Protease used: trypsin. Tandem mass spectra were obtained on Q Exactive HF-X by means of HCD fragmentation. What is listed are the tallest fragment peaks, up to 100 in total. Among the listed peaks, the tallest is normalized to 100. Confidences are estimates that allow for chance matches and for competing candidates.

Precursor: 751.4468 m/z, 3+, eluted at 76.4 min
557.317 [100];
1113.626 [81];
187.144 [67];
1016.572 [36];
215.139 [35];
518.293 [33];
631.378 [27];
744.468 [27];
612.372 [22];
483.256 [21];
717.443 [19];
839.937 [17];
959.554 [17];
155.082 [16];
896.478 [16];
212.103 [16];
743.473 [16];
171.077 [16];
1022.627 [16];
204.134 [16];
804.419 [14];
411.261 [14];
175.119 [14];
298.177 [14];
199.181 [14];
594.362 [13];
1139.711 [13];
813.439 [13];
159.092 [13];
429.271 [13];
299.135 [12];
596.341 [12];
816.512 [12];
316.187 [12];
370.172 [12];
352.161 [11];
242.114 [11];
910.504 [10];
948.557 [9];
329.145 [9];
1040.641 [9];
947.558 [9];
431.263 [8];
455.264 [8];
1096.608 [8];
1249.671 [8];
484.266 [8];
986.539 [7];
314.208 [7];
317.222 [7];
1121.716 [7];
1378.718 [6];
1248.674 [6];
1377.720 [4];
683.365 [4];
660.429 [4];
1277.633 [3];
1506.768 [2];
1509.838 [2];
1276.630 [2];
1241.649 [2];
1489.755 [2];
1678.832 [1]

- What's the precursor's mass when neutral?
  Multiplying (m/z − 1.00728) by 3 gives a neutral mass of 2251.319 Da.

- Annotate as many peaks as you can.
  {"y2+": 204.134, "y3+": 317.222, "y4+": 431.263, "y5+": 518.293, "y6+": 631.378, "y7+": 744.468, "y10+": 959.554, "y11+": 1016.572, "y12+": 1113.626, "y12++": 557.317, "b2+": 215.139, "b3+": 316.187, "b4+": 429.271, "b7+": 743.473, "b10+": 1040.641, "b11+": 1139.711, "y12-NH3+": 1096.608, "b3-H2O+": 298.177, "b4-H2O+": 411.261, "b10-H2O+": 1022.627, "a2+": 187.144, "int(PG)": 155.082, "int(PGG)": 212.103, "int(PGGS)": 299.135, "int(TLV)": 314.208, "int(PGGSA)": 370.172, "int(PGGSAL)": 483.256}

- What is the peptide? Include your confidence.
  TITLVKSPISVPGGSALISNLGK
Reliability: 99%
Competing matches: -
Another precursor seems to contribute: STASLLATQESDVMVGPFKLR, 3+, precursor 750.73. Ions: y1+ 175.119, y6+ 717.443, y7+ 816.512, y11+ 1248.674, y12+ 1377.720